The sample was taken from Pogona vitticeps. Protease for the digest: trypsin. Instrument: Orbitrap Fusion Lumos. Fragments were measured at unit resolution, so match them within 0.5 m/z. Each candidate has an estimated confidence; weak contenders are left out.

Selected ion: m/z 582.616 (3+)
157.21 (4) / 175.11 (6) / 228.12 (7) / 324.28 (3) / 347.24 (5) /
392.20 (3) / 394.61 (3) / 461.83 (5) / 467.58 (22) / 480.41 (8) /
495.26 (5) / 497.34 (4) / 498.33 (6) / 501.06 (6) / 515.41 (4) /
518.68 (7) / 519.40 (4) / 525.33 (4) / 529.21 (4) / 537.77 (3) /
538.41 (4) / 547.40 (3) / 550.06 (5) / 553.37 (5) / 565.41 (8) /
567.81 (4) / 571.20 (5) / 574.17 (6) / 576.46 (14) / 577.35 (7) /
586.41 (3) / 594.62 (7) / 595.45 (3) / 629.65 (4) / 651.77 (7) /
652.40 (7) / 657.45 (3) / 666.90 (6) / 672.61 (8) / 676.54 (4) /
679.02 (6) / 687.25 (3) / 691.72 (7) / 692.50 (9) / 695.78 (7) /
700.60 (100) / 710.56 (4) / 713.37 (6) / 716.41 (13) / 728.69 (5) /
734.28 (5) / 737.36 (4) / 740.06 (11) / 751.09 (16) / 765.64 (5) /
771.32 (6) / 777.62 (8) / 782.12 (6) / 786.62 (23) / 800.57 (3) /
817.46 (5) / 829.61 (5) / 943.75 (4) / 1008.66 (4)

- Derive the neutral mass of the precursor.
  The calculation (m/z − 1.00728) × 3 returns 1744.826 Da.

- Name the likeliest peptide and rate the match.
  SSATPNNNTAPGAMTRR
Posterior probability: 99%

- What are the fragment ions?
  y13^3 (467.58), b7 (672.61), y13^2 (700.60), y14^2 (751.09)